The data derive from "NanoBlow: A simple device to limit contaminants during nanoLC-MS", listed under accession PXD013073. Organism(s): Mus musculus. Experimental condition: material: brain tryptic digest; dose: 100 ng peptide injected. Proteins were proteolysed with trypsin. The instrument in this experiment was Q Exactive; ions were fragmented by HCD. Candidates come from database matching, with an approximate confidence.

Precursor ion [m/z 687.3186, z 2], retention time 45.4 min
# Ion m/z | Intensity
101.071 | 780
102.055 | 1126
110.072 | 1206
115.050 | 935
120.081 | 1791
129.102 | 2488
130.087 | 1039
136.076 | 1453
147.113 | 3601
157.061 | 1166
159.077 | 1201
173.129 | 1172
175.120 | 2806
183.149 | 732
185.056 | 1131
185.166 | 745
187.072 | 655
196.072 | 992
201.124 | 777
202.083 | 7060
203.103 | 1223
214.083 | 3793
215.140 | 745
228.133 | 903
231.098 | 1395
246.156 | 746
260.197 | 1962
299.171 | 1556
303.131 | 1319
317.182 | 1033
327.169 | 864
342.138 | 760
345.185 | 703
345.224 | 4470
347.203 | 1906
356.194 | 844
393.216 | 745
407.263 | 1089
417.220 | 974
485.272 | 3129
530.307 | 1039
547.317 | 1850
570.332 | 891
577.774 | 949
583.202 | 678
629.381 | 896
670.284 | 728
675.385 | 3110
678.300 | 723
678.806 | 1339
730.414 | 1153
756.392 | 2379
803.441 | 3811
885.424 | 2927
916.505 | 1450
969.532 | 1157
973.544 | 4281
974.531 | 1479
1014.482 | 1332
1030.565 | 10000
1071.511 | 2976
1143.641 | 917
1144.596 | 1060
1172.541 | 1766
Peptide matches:
1. SNTGEEGEYFLK, probability 0.99
Modifications: none
Elemental formula: C60H88N14O23
Mass error: +5.8 ppm
Cleavages seen: 9 of 11
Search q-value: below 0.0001
Protein match: RNA-binding protein Nova-2 (Nova2, A0A1W2P872)
Species: Mus musculus
Neutral mass: 1372.623 Da
Order not fixed by the main ion series: S1-N2, G7-E8
Annotation: immonium E (102.055), immonium F (120.081), y1-H2O (129.102), y1-NH3 (130.087), immonium Y (136.076), y1 (147.113), b2-NH3 (185.056), b2 (202.083), y2 (260.197), b3 (303.131), b4-H2O (342.138), y3 (407.263), y4 (570.332), y10-H2O(2+) (577.774), parent-H2O(2+) (678.300), parent-NH3(2+) (678.806), y6 (756.392), y7 (885.424), y8 (1014.482), y9 (1071.511), y10 (1172.541)
Likely interfering peptide: GSSLGGLQQTVTAR (2+), giving y1 (175.120), y2 (246.156), y3 (347.203), y5 (547.317), y7 (803.441), y9 (973.544), y10 (1030.565)